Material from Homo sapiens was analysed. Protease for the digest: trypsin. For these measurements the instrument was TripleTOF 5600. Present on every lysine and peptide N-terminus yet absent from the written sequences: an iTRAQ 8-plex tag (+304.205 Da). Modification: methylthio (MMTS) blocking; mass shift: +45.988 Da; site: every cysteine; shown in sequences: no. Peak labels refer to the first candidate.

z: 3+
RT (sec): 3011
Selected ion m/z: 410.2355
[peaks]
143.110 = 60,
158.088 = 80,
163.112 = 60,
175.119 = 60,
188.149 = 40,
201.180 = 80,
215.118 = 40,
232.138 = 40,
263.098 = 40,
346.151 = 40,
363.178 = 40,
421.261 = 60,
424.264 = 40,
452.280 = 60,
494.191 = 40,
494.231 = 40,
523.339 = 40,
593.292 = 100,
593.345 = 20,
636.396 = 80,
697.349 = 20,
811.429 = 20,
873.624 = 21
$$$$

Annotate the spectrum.
  593.292 y5
  636.396 b3
  175.119 y1
  452.280 b1
  494.231 y4
  215.118 y2-NH3
  232.138 y2
  346.151 y3-NH3
  363.178 y3

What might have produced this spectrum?
FAIVMMGR
Match confidence: almost certain, 99%
Other candidates: nothing close

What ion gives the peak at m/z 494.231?
That peak, m/z 494.231, is y4: the last 4 residues (MMGR), charge 1+.

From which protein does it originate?
Ubiquitin carboxyl-terminal hydrolase 7 (USP7, Q93009), residues 1040 to 1047.

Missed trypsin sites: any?
Zero missed sites.

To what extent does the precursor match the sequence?
The calculated value is m/z 410.2331, and the resulting error is +5.8 ppm.